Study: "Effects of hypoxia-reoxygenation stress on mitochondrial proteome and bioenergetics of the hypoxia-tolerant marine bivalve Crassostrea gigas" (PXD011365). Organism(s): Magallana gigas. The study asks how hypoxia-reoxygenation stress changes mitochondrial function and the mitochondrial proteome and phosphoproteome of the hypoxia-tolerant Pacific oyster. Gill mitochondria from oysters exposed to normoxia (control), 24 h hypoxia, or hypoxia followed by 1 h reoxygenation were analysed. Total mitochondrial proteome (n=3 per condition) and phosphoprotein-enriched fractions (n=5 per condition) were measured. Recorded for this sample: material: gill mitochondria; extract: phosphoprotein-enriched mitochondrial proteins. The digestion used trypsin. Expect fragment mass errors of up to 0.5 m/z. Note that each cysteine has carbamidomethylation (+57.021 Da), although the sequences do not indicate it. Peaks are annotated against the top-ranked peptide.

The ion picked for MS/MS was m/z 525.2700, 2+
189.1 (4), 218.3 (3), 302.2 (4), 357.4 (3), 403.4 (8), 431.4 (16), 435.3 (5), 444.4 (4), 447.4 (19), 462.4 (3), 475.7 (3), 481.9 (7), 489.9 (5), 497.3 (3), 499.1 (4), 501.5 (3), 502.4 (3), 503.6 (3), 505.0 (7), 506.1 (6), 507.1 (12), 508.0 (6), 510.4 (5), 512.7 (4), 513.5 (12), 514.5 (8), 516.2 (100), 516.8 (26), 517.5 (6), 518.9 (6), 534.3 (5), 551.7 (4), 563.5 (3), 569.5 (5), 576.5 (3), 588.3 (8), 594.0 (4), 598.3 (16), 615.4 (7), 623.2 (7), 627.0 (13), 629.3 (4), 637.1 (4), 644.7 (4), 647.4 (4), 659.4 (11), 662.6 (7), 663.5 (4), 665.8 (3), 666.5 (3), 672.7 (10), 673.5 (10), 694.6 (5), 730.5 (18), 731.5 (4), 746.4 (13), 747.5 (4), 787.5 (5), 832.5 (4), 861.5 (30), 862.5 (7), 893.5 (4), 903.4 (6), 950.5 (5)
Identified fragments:
* 861.5 = y8
* 730.5 = y7
* 431.4 = y8++
* 598.3 = y6-NH3
* 403.4 = y4
* 615.4 = y6
* 862.5 = y8 isotope
* 903.4 = b9
* 435.3 = b4
* 534.3 = b5
* 647.4 = b6
* 832.5 = b8
* 731.5 = y7 isotope
* 302.2 = b3-H2O
* 629.3 = b6-H2O
* 189.1 = b2
* 218.3 = y2
Candidate: STMDVINAAK [confident]
Elemental formula: C43H76N12O16S
Monoisotopic mass: 1048.5223 Da
Precursor mass error: +3.0 ppm
Share of listed intensity explained: 27%
Cleavages seen: 7 of 9
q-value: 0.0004
Observed mass: 1048.525 Da